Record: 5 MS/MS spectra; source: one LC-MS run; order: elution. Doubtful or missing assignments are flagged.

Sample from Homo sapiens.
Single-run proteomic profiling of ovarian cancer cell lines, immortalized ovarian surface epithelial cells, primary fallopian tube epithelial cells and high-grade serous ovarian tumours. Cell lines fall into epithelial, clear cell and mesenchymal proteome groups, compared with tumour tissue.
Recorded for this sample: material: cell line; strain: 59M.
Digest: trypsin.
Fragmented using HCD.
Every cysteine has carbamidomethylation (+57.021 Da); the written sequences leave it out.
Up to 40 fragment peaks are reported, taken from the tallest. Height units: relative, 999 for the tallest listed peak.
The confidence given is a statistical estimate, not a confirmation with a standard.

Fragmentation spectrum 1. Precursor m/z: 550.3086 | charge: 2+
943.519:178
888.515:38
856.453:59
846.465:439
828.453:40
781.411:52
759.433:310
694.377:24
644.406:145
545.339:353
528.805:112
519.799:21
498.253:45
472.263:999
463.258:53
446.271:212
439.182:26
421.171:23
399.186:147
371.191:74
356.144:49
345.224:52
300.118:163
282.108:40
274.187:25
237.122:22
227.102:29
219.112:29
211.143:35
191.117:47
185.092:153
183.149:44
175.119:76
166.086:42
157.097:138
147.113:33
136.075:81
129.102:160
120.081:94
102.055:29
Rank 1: (carb)-LPSDVVTAVR
Estimated probability: 0.99
From protein: Ornithine aminotransferase, mitochondrial (OAT, P04181) | Neutral mass: 1098.603 Da
Identified fragments: 472.263 y9^2, 846.465 y8, 545.339 y5, 759.433 y7, 446.271 y4, 943.519 y9, 300.118 internal PSD, 129.102 a1, 185.092 internal PS, 399.186 internal PSDV, 644.406 y6, 157.097 b1, 175.119 y1, 463.258 y9-H2O^2, 345.224 y3, 498.253 internal PSDVV, 828.453 y8-H2O, 282.108 internal PSD-H2O, 274.187 y2

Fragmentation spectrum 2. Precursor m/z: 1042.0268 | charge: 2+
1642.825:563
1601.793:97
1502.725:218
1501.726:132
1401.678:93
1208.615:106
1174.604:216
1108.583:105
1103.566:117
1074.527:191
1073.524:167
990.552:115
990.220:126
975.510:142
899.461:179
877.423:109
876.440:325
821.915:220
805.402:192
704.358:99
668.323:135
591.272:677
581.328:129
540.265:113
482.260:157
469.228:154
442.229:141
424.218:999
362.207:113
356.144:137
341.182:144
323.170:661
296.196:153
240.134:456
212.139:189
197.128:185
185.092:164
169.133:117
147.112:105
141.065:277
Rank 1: (ac)-PVTTPEEIAQVATISANGDK
Estimated probability: 0.90
From protein: 60 kDa heat shock protein, mitochondrial (HSPD1, P10809) | Neutral mass: 2082.039 Da
Identified fragments: 591.272 y6, 1642.825 y16, 876.440 y9, 821.915 y16^2, 1174.604 y12, 805.402 y8, 469.228 internal PEEI, 975.510 y10, 442.229 internal EIAQ, 356.144 internal PEE, 668.323 internal PEEIAQ, 1103.566 y11, 540.265 internal PEEIA, 147.112 y1, 704.358 y7

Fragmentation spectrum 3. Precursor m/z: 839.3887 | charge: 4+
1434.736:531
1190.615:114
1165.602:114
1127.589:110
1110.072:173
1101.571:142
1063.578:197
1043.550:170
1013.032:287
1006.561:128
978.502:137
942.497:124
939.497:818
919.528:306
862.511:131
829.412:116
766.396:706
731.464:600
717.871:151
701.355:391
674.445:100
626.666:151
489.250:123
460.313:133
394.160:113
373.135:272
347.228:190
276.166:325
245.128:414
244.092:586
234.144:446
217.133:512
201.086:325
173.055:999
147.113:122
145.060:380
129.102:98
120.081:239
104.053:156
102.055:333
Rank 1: (carb)-EAESCDCLQGFQLTHSLGGGTGSGMGTLLISK
Estimated probability: 0.45
Other contenders: (carb)-EAESCDCLQGFQLTHSLGGGTGSGMGTLLLSK (prob. 0.45)
Neutral mass: 3353.526 Da
Identified fragments, assuming the first: 173.055 b1, 731.464 y7, 244.092 b2, 234.144 y2, 145.060 a1, 102.055 imm(E), 201.086 internal AE, 919.528 y9, 373.135 b3, 120.081 imm(F), 1063.578 y11, 347.228 y3, 1110.072 y23^2, 104.053 imm(M), 1101.571 y23-NH3^2, 460.313 y4, 862.511 y8, 1006.561 y10, 147.113 y1, 1165.602 y24-NH3^2, 674.445 y6, 129.102 y1-H2O
Probable second peptide in the scan: FPPFFTLQPNVDTR (2+), giving 245.128 b2, 276.166 y2, 489.250 b4, 701.355 y6, 829.412 y7, 942.497 y8, 978.502 b8, 1043.550 y9, 1190.615 y10, 1434.736 y12

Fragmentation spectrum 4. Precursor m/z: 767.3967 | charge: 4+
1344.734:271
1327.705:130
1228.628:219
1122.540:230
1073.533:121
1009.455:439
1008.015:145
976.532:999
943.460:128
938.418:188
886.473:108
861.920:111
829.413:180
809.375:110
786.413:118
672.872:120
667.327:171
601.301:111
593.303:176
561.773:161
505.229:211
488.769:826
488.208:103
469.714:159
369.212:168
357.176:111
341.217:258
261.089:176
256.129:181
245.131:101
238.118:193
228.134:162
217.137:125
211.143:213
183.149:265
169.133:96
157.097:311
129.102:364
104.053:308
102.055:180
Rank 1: (carb)-HLEGLSEEAIMELNLPTGIPIVYELDK
Estimated probability: 0.90
From protein: Phosphoglycerate mutase 1 (PGAM1, P18669) | Neutral mass: 3065.558 Da
Identified fragments: 976.532 y8, 488.769 y8^2, 1009.455 b9, 129.102 y1-H2O, 104.053 imm(M), 1344.734 y12, 183.149 internal LP-CO, 341.217 internal LNL, 1122.540 b10, 1228.628 y22-H2O^2, 211.143 internal LP, 505.229 b9^2, 238.118 internal PTG-H2O, 938.418 b8, 256.129 internal PTG, 102.055 imm(E), 593.303 b5, 261.089 internal ME, 667.327 y5, 369.212 internal LPTG, 228.134 internal LN, 561.773 b10^2, 469.714 b8^2, 1327.705 y12-NH3, 217.137 internal IM-CO, 672.872 y12^2, 861.920 b15^2, 357.176 internal ELN, 809.375 b7, 245.131 internal IM

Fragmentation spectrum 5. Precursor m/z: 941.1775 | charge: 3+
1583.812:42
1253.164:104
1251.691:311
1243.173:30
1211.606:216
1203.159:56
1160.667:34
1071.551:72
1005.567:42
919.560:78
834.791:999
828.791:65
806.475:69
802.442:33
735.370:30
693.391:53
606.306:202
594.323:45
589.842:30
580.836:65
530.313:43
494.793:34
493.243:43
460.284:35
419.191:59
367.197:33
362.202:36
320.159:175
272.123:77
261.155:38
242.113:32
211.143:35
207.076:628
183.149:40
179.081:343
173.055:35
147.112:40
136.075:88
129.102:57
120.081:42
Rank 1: (carb)-YLPPATQVVLISATLPHEILEMTNK
Estimated probability: 0.90
From protein: Eukaryotic initiation factor 4A-III (EIF4A3, P38919) | Neutral mass: 2820.511 Da
Identified fragments: 834.791 y23^3, 207.076 b1, 179.081 a1, 1251.691 y23^2, 1211.606 y10, 606.306 y10^2, 320.159 b2, 136.075 imm(Y), 129.102 y1-H2O, 1203.159 y22^2, 594.323 internal PPATQV, 493.243 y4, 1583.812 y14, 183.149 internal LP-CO, 147.112 y1, 261.155 y2, 362.202 y3, 211.143 internal LP, 367.197 internal PPAT, 802.442 y22^3, 1243.173 y23-NH3^2, 735.370 y6